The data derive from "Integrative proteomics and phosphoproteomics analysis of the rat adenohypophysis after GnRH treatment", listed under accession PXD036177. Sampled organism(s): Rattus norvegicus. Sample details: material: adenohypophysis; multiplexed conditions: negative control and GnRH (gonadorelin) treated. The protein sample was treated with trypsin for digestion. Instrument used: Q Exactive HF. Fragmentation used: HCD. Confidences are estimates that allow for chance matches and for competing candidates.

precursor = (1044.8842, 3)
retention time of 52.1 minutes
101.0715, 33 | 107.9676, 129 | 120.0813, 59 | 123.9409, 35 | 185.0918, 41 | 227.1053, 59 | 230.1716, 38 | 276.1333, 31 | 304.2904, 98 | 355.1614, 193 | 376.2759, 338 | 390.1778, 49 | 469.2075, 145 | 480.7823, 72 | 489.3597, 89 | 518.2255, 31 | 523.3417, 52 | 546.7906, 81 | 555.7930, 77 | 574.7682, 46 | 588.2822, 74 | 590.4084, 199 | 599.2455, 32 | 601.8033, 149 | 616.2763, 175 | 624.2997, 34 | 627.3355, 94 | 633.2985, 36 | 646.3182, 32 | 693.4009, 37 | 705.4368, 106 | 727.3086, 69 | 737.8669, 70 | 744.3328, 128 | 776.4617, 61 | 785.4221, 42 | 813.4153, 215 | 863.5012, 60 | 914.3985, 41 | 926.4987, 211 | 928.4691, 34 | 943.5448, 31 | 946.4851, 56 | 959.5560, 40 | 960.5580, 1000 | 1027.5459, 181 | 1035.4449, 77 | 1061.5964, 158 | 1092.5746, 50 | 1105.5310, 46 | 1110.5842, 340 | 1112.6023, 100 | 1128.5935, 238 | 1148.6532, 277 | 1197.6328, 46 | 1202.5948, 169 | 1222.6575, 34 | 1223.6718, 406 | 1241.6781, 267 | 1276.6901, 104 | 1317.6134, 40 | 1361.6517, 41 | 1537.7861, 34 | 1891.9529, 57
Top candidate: (tmt)-YSFWLTTIPEQNFQSTPSADTLK(tmt) (confident, 99%)
Formula: C139[13C]8H220N30[15N]2O43
Theoretical neutral mass: 3131.6221 Da
Matched intensity: 69%
Source protein: Collagen type IV alpha 2 chain (Col4a2, F1M6Q3)
Taxon: Rattus norvegicus
Precursor neutral mass: 3131.631 Da
Order not shown by the fragments: Y1-F3, P9-F13, Q14-S15, S18-A19
Annotated peaks:
376.28  y1
489.36  y2
590.41  y3
705.44  y4
863.50  y6
960.56  y7
480.78  y7++
1061.60  y8
1276.69  y10
1891.95  y15
946.49  y15++
627.34  b3
813.42  b4
926.50  b5
1027.55  b6
1128.59  b7
1241.68  b8
1110.58  b7-H2O
1223.67  b8-H2O
785.42  a4
185.09  int PS
276.13  int FQ
355.16  int PEQ
390.18  int QNF
469.21  int PEQN
616.28  int PEQNF
744.33  int PEQNFQ
101.07  imm. Q
120.08  imm. F
230.17  tag ion